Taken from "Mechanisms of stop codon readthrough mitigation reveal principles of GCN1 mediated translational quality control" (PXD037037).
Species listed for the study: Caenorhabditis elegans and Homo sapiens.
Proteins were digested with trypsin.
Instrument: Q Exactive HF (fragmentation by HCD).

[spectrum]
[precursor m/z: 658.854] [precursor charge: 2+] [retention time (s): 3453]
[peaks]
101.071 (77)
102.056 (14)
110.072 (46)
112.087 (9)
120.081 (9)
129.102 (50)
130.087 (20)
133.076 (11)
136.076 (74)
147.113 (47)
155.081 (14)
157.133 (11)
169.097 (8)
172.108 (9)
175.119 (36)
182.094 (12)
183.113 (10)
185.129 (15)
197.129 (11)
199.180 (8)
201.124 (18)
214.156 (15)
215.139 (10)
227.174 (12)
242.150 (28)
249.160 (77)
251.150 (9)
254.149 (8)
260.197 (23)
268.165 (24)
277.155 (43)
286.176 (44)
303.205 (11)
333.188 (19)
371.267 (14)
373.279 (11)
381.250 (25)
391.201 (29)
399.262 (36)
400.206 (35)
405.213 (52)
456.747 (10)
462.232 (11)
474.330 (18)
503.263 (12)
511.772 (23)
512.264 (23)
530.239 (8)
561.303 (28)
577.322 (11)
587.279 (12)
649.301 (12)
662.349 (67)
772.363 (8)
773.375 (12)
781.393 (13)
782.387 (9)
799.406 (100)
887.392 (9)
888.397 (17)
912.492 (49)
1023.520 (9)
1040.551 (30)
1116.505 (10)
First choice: YLQIHTVESAR
ID confidence: almost certain
Monoisotopic mass: 1315.6884 Da | Bonds covered: 9 of 10 | Protein match: Phospholipase A2 (CELE_F35C11.5, Q20022) | Residues: 285-295 | Protein's organism: Caenorhabditis elegans | Order not fixed by the main ion series: S9-A10
Assigned peaks: [(101.07, "Imm-Q"), (102.06, "Imm-E"), (110.07, "Imm-H"), (112.09, "Imm-R-NH3"), (136.08, "Imm-Y"), (175.12, "y1"), (183.11, "int. TV-H2O"), (201.12, "int. TV"), (214.16, "int. LQ-CO"), (242.15, "int. LQ"), (249.16, "a2"), (251.15, "int. IH"), (277.16, "b2"), (333.19, "y3"), (391.20, "y7-H2O²⁺"), (400.21, "y7²⁺"), (405.21, "b3"), (456.75, "y8²⁺"), (462.23, "y4"), (511.77, "y9-H2O²⁺"), (512.26, "y9-NH3²⁺"), (561.30, "y5"), (577.32, "y10²⁺"), (662.35, "y6"), (781.39, "y7-H2O"), (782.39, "y7-NH3"), (799.41, "y7"), (912.49, "y8"), (1023.52, "y9-NH3"), (1040.55, "y9")]